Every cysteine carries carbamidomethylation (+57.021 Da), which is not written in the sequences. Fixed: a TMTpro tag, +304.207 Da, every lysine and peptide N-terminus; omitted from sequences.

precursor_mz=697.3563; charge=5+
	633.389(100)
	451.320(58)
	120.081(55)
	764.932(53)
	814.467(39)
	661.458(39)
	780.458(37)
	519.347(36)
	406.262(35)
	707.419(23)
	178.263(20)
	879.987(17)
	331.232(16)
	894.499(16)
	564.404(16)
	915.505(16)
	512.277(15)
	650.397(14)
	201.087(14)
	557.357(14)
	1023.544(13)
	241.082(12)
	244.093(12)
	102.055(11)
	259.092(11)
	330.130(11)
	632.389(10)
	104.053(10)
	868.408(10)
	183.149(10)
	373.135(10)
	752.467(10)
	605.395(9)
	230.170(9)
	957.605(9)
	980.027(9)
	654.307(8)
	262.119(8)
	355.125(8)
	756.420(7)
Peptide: TLNFNEEGDAEEAMVDNWRPAQPLK 99%
Mods: only the fixed ones
Formula: C140[13C]14H238N36[15N]4O49S
Mass error: +0.5 ppm
Observed mass: 3481.745 Da
Order not fixed by the main ion series: E7-E11, P20-Q22
Interpreted peaks: 451.320 y1, 564.404 y2, 661.458 y3, 331.232 y3^2, 957.605 y6, 557.357 y7^2, 650.397 y8^2, 707.419 y9^2, 764.932 y10^2, 814.467 y11^2, 879.987 y12^2, 915.505 y13^2, 980.027 y14^2, 406.262 b1, 519.347 b2, 633.389 b3, 780.458 b4, 894.499 b5, 1023.544 b6, 756.420 y10-NH3^2, 605.395 a3, 752.467 a4, 201.087 int(AE), 241.082 int(EE-H2O), 244.093 int(NE), 259.092 int(EE), 262.119 int(NF), 330.130 int(AEE), 355.125 int(NEE-H2O), 373.135 int(NEE), 102.055 E immonium, 104.053 M immonium, 120.081 F immonium

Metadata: The biological source of the sample is Mus musculus. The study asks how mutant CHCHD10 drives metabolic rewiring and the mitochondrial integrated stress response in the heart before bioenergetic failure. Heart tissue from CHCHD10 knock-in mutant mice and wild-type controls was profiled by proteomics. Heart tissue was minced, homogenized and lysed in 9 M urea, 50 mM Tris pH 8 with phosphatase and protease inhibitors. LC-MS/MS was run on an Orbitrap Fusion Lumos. Experimental condition: material: heart. The sample was digested using trypsin. Instrument: Orbitrap Fusion Lumos (fragmentation by HCD).